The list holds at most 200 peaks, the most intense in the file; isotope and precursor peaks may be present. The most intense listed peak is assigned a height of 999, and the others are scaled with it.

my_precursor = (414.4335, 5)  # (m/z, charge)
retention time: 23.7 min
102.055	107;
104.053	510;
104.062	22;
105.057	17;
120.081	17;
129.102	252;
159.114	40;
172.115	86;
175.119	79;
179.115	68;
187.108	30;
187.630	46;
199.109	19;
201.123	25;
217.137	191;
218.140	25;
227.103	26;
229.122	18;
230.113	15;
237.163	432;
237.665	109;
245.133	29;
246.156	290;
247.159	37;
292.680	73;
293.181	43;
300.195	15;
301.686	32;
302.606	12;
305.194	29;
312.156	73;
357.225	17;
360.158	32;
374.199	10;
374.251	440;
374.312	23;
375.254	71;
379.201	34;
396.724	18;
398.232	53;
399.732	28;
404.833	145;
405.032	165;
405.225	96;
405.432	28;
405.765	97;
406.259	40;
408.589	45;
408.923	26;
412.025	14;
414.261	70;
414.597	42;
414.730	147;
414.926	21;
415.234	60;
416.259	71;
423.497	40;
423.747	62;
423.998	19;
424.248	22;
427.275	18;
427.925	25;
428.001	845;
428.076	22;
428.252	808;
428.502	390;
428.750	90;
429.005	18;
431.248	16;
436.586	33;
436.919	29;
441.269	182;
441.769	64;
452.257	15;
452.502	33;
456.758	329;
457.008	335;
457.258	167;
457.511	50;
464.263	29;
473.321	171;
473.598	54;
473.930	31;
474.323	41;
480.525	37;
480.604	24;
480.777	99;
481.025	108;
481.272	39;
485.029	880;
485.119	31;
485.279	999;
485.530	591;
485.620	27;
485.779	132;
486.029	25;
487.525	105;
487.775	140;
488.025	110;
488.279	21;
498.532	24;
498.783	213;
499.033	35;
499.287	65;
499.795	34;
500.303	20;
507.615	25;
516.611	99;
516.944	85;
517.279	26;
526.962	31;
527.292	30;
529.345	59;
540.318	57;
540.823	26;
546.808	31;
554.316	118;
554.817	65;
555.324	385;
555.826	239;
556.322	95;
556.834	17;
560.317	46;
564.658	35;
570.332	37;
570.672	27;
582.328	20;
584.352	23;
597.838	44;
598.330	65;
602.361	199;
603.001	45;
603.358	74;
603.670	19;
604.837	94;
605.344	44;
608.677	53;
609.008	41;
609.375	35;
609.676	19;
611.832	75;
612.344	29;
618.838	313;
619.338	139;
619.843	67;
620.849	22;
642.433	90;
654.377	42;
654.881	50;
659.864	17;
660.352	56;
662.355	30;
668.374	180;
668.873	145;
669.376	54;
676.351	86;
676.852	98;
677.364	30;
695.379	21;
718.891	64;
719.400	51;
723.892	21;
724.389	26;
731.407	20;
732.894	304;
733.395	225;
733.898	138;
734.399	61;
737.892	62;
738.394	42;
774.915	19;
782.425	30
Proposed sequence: MLDIRVIRENPEEVKAR
ID confidence: 99%
Other contenders: n/a
Chemical formula: C88H154N28O27S
Theoretical neutral mass: 2067.1259 Da
Precursor error: +2.5 ppm
Matched intensity: 24%
Bonds covered: 9 of 16
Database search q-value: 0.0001
From protein: Serine--tRNA ligase (serS, B2UPP6)
Protein's organism: Akkermansia muciniphila
Order taken from the database: M1-L2, I4-R5, V6-P11
What each peak is: immonium E (102.055), immonium M (104.053), immonium M isotope (105.057), y1+ (175.119), y3-NH3++ (179.115), y3++ (187.630), a2+ (217.137), a2+ isotope (218.140), y4++ (237.163), y4++ isotope (237.665), b2+ (245.133), y2+ (246.156), y2+ isotope (247.159), y5-H2O++ (292.680), y5-H2O++ isotope (293.181), y5++ (301.686), y3-NH3+ (357.225), b3+ (360.158), y3+ (374.251), y3+ isotope (375.254), internal EVKA (428.252), y4+ (473.321), y4+ isotope (474.323), y12+++ (480.604), y14+++ (570.332), y5-H2O+ (584.352), y5+ (602.361), y15+++ (608.677), y15+++ isotope (609.008), y11-NH3++ (662.355), y6+ (731.407)

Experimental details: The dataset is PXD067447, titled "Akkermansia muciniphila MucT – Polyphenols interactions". The material is from Akkermansia muciniphila ATCC BAA-835. The sample: strain: MucT (ATCC BAA-835); material: cells; medium: basal medium; treatment: vehicle control; time: 21 h. Peptides were generated by digestion with trypsin. These are HCD spectra acquired on Orbitrap Exploris 480.